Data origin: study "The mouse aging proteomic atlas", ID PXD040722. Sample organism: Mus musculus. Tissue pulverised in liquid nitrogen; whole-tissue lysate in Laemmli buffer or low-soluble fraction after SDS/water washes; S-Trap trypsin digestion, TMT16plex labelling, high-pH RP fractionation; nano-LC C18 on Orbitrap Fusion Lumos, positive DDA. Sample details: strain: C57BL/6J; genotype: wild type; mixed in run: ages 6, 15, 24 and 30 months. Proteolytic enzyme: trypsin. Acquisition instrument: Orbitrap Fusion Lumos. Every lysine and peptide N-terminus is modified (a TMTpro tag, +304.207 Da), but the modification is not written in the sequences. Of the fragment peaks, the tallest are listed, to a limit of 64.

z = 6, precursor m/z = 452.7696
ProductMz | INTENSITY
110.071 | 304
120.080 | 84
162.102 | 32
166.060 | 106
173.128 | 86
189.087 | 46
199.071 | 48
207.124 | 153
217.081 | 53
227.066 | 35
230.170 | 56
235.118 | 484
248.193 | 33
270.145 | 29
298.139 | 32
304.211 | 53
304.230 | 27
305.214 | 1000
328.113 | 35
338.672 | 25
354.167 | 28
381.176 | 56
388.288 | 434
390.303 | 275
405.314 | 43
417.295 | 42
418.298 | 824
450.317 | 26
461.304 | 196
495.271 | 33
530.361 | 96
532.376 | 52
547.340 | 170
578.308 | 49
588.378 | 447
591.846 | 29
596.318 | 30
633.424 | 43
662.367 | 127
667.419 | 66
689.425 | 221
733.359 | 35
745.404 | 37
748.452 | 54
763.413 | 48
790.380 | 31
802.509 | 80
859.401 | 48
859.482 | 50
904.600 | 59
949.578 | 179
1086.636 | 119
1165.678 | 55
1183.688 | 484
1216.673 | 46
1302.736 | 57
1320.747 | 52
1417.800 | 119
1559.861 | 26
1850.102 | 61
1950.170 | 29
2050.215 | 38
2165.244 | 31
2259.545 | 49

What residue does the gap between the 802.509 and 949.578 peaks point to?
Peak-to-peak difference 147.069; matches phenylalanine (F), residue mass 147.068.

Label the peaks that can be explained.
imm. H = 110.071; imm. F = 120.080; internal DT-CO = 189.087; internal DT-H2O = 199.071; internal PH-CO = 207.124; internal DT = 217.081; internal PH = 235.118; cleaved tag = 305.214; a1 = 390.303; b1 = 418.298; internal PHFL = 495.271; internal KP = 530.361; internal VK = 532.376; b2 = 547.340; y2 = 588.378; internal PHFLT = 596.318; internal TVK = 633.424; b3 = 662.367; internal KPH = 667.419; y3 = 689.425; b4-H2O = 745.404; internal DTVK = 748.452; b4 = 763.413; y4 = 802.509; y5 = 949.578; y6 = 1086.636; y7-H2O = 1165.678; y7 = 1183.688; y8-H2O = 1302.736; y8 = 1320.747; y9 = 1417.800; y10 = 1850.102; y12 = 2050.215; y13 = 2165.244

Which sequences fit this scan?
* LEDTVKPHPHFLTHK [0.99]

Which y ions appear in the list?
y2, y3, y4, y5, y6, y7, y8, y9, y10, y12 and y13.

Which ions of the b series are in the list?
b1, b2, b3 and b4.

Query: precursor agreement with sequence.
Theoretical m/z 452.7696; mass error 0.0 ppm.